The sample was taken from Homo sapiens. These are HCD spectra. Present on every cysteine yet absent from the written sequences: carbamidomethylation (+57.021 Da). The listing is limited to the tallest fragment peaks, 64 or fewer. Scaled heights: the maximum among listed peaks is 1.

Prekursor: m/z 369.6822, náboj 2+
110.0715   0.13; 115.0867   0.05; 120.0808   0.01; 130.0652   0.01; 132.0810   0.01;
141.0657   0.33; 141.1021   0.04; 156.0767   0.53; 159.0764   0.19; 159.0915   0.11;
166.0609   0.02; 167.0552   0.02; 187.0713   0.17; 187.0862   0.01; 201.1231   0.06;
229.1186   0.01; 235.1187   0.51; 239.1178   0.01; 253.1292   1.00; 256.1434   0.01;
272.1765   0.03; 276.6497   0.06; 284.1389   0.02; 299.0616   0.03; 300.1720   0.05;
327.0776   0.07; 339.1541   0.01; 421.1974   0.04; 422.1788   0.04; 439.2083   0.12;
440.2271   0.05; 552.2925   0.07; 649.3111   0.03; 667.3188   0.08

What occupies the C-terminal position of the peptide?
H, histidine.

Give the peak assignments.
156.0767 [y1], 253.1292 [y2], 439.2083 [y3], 552.2925 [y4], 276.6497 [y4²⁺], 667.3188 [y5], 187.0713 [b2], 235.1187 [y2-H2O], 421.1974 [y3-H2O], 649.3111 [y5-H2O], 159.0764 [a2], 201.1231 [internal-DL-CO], 229.1186 [internal-DL], 256.1434 [internal-WP-CO], 272.1765 [internal-LW-CO], 284.1389 [internal-WP], 300.1720 [internal-LW], 110.0715 [imm. H], 159.0915 [imm. W]

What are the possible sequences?
ADLWPH (0.99)

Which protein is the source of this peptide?
Electron transfer flavoprotein beta subunit lysine methyltransferase (ETFBKMT, Q8IXQ9), residues 83 to 88.